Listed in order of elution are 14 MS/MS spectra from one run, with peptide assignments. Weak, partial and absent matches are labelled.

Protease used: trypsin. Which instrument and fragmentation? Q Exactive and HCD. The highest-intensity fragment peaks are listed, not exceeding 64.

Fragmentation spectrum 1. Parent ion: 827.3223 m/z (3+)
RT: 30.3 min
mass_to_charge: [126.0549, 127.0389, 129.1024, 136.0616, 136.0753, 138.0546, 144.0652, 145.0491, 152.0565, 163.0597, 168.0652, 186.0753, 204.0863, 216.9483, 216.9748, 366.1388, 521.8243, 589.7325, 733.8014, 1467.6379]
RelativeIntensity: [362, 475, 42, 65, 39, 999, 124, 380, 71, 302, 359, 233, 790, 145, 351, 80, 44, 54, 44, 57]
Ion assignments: none
Leading candidate: no reliable match

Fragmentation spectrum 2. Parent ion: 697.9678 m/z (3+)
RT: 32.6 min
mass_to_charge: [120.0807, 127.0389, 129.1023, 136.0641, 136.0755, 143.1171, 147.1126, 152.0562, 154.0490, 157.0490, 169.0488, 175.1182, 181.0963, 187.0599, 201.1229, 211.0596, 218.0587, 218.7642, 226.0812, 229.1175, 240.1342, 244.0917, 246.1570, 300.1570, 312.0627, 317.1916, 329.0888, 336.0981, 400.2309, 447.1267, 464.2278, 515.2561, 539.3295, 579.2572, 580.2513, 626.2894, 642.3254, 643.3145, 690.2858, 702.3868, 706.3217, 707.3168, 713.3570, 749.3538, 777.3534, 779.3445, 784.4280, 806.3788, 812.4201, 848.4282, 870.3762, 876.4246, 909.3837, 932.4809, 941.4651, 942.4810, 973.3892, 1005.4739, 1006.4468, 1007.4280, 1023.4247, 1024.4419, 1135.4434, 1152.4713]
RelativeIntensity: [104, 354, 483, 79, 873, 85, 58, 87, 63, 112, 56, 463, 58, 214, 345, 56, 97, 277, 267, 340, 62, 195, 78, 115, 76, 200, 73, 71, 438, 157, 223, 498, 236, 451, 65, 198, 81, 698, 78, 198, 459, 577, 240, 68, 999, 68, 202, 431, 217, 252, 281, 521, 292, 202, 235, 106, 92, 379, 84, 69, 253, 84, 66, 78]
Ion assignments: 175.12 -> y1 +R, 246.16 -> y2 +A, 317.19 -> y3 +A, 464.23 -> y4 +M[+15.9949], 579.26 -> y5 +D, 707.32 -> y6 +Q, 870.38 -> y7 +Y, 973.39 -> y8 +C, 706.32 -> b6, 777.35 -> b7 +A, 876.42 -> b8 +V, 1005.47 -> b9 +E, 400.23 -> y4-CH4SO, 515.26 -> y5-CH4SO, 643.31 -> y6-CH4SO, 690.29 -> y6-NH3, 806.38 -> y7-CH4SO, 909.38 -> y8-CH4SO, 1152.47 -> y10-CH4SO, 642.33 -> b6-CH4SO, 713.36 -> b7-CH4SO, 941.47 -> b9-CH4SO, 848.43 -> a8, 300.16 -> int(VEA), 136.08 -> imm(Y)
Leading candidate: SM[+15.9949]SRVEAVENCYQDM[+15.9949]AAR, probability 0.90

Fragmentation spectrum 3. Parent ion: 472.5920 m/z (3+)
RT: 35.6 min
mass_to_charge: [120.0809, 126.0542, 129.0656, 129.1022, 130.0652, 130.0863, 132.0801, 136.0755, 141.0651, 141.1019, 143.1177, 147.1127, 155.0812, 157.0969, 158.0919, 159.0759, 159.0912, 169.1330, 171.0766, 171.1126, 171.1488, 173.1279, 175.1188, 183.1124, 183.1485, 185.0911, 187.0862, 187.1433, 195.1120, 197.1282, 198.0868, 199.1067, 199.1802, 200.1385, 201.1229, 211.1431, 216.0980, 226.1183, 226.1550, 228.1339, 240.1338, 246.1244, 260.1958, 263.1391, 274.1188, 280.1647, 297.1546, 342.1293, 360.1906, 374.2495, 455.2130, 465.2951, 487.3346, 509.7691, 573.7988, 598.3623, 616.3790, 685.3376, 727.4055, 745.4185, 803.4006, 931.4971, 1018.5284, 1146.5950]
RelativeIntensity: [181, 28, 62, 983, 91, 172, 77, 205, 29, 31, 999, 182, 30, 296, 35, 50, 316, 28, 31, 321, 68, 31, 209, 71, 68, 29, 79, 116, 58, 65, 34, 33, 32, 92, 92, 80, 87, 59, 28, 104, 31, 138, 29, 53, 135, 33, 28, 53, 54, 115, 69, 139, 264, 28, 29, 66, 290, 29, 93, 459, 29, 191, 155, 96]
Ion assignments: 147.11 -> y1 +K, 374.25 -> y3 +RA, 487.33 -> y4 +I, 616.38 -> y5 +E, 745.42 -> y6 +E, 931.50 -> y7 +W, 1018.53 -> y8 +S, 509.77 -> y8^2, 1146.60 -> y10 +GA, 573.80 -> y10^2, 171.11 -> b2 +AV, 129.10 -> y1-H2O, 130.09 -> y1-NH3, 200.14 -> y2-H2O, 201.12 -> y2-NH3, 598.36 -> y5-H2O, 727.41 -> y6-H2O, 143.12 -> a2, 129.07 -> int(GA), 141.07 -> int(AS-H2O), 157.10 -> int(VG), 159.08 -> int(AS), 198.09 -> int(GAS-H2O), 216.10 -> int(GAS), 228.13 -> int(VGA), 246.12 -> int(SW-CO), 274.12 -> int(SW), 159.09 -> imm(W)
Leading candidate: AVVGASWEEIRAK, probability 0.99
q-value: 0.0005 | Order not shown by the fragments: A1-V2, G4-A5, R11-A12

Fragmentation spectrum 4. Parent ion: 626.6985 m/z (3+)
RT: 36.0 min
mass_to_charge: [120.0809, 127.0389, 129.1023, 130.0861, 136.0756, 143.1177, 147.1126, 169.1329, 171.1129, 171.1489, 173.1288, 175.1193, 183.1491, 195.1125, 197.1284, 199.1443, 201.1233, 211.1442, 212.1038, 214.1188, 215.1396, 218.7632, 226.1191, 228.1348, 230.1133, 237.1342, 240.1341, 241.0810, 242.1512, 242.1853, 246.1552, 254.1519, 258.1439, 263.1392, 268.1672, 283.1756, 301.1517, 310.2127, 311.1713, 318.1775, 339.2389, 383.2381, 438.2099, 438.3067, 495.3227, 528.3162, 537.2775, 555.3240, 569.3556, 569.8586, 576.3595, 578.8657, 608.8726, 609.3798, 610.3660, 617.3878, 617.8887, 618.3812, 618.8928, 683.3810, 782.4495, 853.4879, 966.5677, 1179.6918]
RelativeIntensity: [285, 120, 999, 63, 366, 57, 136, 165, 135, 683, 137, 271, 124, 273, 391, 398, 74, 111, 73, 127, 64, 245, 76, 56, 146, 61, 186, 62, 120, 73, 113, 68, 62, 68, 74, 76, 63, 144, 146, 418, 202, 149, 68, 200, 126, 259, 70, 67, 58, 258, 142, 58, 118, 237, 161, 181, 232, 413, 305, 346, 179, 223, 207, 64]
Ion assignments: 147.11 -> y1 +K, 383.24 -> y3 +HV, 555.32 -> y5 +AT, 683.38 -> y7 +GA, 782.45 -> y8 +V, 853.49 -> y9 +A, 966.57 -> y10 +I, 1179.69 -> y13 +GGV, 199.14 -> b2 +VV, 129.10 -> y1-H2O, 130.09 -> y1-NH3, 171.15 -> a2, 242.19 -> a3, 212.10 -> int(AGT-H2O), 214.12 -> int(GGV), 228.13 -> int(VAG), 230.11 -> int(AGT), 240.13 -> int(GTV-H2O), 258.14 -> int(GTV), 301.15 -> int(GAAT)
Leading candidate: VVAGTVATGGVIAVGAATHVK, probability 0.85
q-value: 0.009 | Order not shown by the fragments: A3-T8, G9-V11, G15-A16, A17-T18, H19-V20

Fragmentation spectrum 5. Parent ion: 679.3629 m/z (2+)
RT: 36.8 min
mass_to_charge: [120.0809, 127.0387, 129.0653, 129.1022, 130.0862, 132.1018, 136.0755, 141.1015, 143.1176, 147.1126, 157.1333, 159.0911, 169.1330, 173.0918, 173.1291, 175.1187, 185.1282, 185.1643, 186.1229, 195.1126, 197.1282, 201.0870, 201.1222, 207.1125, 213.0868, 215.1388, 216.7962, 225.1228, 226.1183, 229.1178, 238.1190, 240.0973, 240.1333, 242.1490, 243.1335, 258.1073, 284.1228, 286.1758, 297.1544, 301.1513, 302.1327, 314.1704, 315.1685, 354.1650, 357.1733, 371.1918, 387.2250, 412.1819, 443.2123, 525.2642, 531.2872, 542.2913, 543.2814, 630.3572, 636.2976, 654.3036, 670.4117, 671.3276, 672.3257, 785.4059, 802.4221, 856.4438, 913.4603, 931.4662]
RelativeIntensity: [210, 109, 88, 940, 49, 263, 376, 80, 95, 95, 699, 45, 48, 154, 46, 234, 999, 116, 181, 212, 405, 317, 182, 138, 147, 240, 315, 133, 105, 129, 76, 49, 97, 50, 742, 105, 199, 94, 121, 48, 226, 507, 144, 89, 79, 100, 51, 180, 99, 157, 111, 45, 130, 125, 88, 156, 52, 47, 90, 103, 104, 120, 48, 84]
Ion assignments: 175.12 -> y1 +R, 531.29 -> y10^2, 226.12 -> b2 +QP, 297.15 -> b3 +A, 412.18 -> b4 +D, 525.26 -> b5 +I, 913.46 -> b9, 636.30 -> b7-NH3, 120.08 -> imm(F)
Leading candidate: QPADIGAFIQAAR, probability 0.25

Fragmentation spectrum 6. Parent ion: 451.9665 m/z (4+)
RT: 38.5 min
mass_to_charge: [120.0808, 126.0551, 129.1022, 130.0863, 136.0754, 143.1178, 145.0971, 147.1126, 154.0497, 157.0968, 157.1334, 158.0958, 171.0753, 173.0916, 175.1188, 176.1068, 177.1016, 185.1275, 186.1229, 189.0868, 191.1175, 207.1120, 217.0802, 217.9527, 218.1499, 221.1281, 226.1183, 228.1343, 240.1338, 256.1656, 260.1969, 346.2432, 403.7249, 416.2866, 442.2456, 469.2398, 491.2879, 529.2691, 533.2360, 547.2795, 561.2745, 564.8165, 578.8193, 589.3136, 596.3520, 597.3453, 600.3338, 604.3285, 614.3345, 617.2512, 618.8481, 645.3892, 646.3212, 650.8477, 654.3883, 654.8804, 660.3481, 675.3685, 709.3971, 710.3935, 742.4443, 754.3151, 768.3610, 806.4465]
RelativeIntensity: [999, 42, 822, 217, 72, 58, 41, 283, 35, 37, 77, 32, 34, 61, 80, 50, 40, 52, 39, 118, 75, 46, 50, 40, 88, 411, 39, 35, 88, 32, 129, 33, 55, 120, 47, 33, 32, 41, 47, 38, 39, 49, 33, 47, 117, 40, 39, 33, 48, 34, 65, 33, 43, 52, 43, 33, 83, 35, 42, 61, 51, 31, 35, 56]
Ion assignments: 147.11 -> y1 +K, 218.15 -> y2 +A, 346.24 -> y3 +K, 604.33 -> y5 +EE, 675.37 -> y6 +A, 129.10 -> y1-H2O, 130.09 -> y1-NH3, 221.13 -> a2, 120.08 -> imm(F)
Leading candidate: TFSEDERHQAEEKAK, probability 0.90
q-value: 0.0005 | Order not shown by the fragments: T1-Q9

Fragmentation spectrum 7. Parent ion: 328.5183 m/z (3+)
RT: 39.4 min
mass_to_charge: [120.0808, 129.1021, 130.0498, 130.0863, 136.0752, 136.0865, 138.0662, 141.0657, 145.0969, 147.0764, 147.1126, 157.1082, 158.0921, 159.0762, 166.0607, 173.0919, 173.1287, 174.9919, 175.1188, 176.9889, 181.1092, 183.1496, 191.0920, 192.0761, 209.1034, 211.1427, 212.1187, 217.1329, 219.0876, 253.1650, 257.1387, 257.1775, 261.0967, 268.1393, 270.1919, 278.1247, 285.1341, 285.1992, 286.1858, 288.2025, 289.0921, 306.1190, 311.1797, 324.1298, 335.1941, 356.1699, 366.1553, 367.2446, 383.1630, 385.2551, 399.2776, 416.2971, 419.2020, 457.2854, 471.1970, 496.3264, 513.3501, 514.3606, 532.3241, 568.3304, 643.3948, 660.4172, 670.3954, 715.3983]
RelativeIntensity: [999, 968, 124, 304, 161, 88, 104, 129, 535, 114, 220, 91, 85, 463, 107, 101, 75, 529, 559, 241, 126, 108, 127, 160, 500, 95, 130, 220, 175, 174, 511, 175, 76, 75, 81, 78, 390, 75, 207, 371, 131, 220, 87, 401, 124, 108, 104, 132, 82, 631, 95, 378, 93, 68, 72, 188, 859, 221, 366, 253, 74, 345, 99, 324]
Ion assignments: 147.11 -> y1 +K, 416.30 -> y3 +LR, 513.35 -> y4 +P, 257.18 -> y4^2, 660.42 -> y5 +F, 324.13 -> b3 +DAH, 471.20 -> b4 +F, 129.10 -> y1-H2O, 130.09 -> y1-NH3, 286.19 -> y2-NH3, 496.33 -> y4-NH3, 643.39 -> y5-NH3, 306.12 -> b3-H2O, 159.08 -> a2, 356.17 -> int(AHF), 367.24 -> int(PLR), 120.08 -> imm(F)
Leading candidate: DAHFPLRK, probability 0.75

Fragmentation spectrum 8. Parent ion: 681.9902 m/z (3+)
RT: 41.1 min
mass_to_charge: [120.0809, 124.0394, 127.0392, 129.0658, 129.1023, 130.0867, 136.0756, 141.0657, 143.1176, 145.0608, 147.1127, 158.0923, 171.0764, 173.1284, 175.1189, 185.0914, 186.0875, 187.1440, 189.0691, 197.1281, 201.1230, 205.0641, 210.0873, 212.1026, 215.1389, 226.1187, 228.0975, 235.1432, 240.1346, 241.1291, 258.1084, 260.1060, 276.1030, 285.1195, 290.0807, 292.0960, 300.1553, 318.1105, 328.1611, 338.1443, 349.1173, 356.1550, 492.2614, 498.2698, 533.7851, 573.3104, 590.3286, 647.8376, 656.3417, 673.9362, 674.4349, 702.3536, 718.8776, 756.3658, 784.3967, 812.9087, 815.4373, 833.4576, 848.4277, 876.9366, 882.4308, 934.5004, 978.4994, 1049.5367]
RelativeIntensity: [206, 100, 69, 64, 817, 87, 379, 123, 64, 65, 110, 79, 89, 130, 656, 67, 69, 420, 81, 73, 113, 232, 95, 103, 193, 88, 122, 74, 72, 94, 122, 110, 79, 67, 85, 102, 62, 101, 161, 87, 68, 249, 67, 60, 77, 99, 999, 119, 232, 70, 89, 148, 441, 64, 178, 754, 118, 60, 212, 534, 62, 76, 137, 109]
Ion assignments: 175.12 -> y1 +R, 498.27 -> y8^2, 533.79 -> y9^2 +A, 647.84 -> y11^2 +DL, 718.88 -> y13^2 +AA, 784.40 -> y14^2 +M, 812.91 -> y15^2 +G, 848.43 -> y16^2 +A, 876.94 -> y17^2 +G, 145.06 -> b2 +SG, 292.10 -> b3 +M(ox), 349.12 -> b4 +G, 158.09 -> y1-NH3, 573.31 -> y5-NH3, 702.35 -> y6-NH3, 815.44 -> y7-NH3, 978.50 -> y8-NH3, 1049.54 -> y9-NH3, 228.10 -> b3-CH4SO, 285.12 -> b4-CH4SO, 356.16 -> b5-CH4SO, 129.07 -> int(GA), 186.09 -> int(GAG), 189.07 -> int(GM), 205.06 -> int(GM(ox)), 258.11 -> int(AAD), 260.11 -> int(AGM), 276.10 -> int(M(ox)GA), 300.16 -> int(ADL), 136.08 -> imm(Y)
Leading candidate: SGM(ox)GAGMAADLAYIESATRR, probability 0.99
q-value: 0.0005 | Order not shown by the fragments: S1-G2, D10-L11, Y13-R19

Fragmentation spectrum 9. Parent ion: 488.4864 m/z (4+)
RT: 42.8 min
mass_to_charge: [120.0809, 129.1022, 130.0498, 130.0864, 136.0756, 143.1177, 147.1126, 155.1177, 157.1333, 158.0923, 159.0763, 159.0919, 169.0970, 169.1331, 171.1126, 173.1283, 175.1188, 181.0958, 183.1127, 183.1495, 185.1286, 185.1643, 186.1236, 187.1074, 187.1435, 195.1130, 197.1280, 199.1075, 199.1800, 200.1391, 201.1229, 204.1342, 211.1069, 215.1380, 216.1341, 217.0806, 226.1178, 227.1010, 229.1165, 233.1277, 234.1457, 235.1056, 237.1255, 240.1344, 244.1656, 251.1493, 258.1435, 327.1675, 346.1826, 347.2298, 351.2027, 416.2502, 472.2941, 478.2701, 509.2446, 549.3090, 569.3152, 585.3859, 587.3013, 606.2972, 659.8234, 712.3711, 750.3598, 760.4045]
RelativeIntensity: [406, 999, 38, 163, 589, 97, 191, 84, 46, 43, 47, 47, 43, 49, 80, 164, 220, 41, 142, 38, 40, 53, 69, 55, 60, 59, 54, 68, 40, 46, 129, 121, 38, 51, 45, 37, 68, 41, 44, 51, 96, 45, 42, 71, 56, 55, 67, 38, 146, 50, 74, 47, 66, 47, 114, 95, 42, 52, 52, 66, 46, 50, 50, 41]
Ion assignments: 147.11 -> y1 +K, 204.13 -> y2 +G, 351.20 -> y3 +F, 659.82 -> y10^2, 129.10 -> y1-H2O, 130.09 -> y1-NH3, 186.12 -> y2-H2O, 187.11 -> y2-NH3, 120.08 -> imm(F), 136.08 -> imm(Y)
Leading candidate: M(ox)TVDGLEKERDFYFGK, probability 0.90; alternatively KAVAEREENEGMEMISK, probability 0.05
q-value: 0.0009 | Order not shown by the fragments: M1-L6, E7-Y13

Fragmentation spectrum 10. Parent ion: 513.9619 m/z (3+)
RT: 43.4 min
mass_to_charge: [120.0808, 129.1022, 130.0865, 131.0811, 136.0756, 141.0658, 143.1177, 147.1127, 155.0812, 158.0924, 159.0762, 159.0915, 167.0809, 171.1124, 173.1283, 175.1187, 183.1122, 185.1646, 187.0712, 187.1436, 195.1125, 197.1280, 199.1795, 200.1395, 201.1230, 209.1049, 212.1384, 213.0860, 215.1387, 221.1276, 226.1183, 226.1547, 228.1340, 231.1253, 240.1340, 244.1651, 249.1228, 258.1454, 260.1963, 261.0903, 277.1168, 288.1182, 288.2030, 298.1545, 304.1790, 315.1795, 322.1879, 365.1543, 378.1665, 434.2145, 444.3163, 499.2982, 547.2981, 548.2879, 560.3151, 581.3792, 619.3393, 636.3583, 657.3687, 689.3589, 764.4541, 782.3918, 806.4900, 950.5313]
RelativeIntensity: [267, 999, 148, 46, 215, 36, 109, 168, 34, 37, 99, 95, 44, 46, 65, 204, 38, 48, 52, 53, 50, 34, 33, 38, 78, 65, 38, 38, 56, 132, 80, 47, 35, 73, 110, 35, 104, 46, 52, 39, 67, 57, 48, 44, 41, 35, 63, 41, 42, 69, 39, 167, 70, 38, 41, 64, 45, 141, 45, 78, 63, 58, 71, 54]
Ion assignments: 147.11 -> y1 +K, 260.20 -> y2 +I, 187.14 -> y3^2 +I, 444.32 -> y4 +A, 581.38 -> y5 +H, 806.49 -> y7 +PQ, 619.34 -> b5, 548.29 -> b9^2, 129.10 -> y1-H2O, 130.09 -> y1-NH3, 212.14 -> b2-H2O, 120.08 -> imm(F)
Leading candidate: KTFELNPQHAIIK with an M+1 precursor, probability 0.90
Order not shown by the fragments: K1-L5, P7-Q8

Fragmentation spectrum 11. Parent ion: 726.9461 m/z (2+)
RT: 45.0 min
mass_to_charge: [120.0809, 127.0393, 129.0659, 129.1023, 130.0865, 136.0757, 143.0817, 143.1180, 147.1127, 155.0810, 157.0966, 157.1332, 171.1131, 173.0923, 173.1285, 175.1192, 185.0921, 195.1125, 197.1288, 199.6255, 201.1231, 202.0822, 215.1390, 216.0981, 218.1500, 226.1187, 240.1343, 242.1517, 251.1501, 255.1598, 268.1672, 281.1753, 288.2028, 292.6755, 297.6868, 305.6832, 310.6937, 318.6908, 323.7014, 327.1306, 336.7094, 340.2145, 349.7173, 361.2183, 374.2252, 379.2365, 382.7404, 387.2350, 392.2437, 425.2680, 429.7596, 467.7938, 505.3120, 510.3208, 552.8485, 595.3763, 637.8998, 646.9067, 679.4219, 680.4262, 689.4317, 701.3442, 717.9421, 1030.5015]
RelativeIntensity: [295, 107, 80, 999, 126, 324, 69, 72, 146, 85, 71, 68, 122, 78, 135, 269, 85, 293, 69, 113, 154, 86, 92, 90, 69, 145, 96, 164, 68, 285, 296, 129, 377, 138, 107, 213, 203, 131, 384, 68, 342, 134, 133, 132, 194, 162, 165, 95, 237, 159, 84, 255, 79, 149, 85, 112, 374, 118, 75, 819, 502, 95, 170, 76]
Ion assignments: none
Leading candidate: no reliable match

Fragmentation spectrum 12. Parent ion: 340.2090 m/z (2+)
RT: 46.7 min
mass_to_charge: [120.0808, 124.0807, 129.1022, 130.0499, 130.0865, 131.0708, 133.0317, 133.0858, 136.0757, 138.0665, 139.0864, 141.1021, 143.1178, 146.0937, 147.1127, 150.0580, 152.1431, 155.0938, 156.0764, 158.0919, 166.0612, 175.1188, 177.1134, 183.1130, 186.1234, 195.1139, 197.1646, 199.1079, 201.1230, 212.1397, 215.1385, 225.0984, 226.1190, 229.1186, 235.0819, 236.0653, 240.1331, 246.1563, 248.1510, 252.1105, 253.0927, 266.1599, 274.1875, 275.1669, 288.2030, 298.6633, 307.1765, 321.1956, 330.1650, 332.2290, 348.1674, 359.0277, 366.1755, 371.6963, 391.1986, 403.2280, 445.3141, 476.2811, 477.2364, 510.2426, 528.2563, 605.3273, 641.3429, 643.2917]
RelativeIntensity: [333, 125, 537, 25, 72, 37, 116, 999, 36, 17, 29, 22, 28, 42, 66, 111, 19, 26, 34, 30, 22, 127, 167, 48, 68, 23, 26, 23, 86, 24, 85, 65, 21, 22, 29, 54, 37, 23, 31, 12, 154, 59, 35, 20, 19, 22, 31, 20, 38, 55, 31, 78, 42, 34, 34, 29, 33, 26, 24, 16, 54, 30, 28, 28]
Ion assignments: none
Leading candidate: unassigned

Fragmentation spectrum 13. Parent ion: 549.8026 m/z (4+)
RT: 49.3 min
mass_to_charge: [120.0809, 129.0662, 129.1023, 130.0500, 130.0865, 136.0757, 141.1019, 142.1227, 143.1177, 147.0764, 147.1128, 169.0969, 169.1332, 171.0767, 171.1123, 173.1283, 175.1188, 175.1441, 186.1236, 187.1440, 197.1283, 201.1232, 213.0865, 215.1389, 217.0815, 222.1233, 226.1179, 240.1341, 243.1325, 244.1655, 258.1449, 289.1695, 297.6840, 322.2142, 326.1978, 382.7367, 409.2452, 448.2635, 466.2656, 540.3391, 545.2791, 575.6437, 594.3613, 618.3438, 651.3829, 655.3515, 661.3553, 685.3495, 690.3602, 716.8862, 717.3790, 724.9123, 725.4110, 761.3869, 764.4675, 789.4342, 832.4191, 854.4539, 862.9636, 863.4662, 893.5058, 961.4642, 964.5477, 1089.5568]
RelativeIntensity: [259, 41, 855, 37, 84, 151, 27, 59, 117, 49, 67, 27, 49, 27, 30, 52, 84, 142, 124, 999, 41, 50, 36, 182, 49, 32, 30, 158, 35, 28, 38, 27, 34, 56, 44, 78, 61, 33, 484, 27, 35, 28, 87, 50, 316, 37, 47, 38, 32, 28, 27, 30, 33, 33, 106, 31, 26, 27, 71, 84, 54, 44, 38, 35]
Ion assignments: 175.12 -> y1 +R, 725.41 -> y13^2, 171.11 -> b2 +VA, 258.14 -> b3 +S, 1089.56 -> b10, 863.47 -> y8-NH3, 240.13 -> b3-H2O, 143.12 -> a2, 120.08 -> imm(F), 136.08 -> imm(Y)
Leading candidate: VASFGRETLQRAGLYSLATR, probability 0.55

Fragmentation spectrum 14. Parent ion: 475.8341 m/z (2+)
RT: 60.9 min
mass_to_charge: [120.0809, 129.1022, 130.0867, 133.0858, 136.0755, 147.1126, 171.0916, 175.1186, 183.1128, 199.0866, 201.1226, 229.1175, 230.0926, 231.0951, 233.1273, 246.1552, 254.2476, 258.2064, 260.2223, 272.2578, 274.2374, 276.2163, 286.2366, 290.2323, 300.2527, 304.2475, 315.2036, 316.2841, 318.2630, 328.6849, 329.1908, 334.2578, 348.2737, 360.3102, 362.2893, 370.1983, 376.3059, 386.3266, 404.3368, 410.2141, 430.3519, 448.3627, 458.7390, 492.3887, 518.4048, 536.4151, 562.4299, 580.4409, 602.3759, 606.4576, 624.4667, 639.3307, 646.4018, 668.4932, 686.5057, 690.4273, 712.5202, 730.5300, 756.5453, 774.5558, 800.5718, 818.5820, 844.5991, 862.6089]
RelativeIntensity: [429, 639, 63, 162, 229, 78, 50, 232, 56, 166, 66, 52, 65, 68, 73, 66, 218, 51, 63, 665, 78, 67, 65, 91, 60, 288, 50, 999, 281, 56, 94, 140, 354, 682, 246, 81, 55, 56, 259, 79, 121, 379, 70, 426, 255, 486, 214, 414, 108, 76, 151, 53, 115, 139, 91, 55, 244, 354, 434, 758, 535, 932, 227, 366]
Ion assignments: none
Leading candidate: no reliable match